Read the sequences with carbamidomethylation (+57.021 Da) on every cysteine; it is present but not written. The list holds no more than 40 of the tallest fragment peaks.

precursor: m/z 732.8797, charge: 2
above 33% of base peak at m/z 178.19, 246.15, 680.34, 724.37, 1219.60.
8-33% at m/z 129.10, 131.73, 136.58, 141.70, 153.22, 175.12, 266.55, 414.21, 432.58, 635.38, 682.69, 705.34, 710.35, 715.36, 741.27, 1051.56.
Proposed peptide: RQEPAQPPISDAR
Probability correct: 90%
Modified residues: none | Chemical formula: C61H101N21O21 | Calculated mass: 1463.7481 Da | Matched intensity: 55% | Bond coverage: 4 of 12 | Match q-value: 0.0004 | Organism: Homo sapiens | Neutral mass: 1463.745 Da | Order taken from the database: R1-E3, P4-Q6, P7-D11
Marked peaks:
m/z 246.15: y2
m/z 1219.60: b11
m/z 724.37: prec-NH3^2+
m/z 175.12: y1
m/z 710.35: b6
m/z 1051.56: y10
m/z 414.21: b3

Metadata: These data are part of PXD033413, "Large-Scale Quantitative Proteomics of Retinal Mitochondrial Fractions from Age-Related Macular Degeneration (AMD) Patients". The sample was sourced from Homo sapiens. Recorded for this sample: material: retinal pigment epithelium, organelle-enriched fraction; clinical group: early AMD (Minnesota Grading System stage 2). The proteins underwent trypsin digestion. The experiment used Orbitrap Fusion Lumos as its mass spectrometer.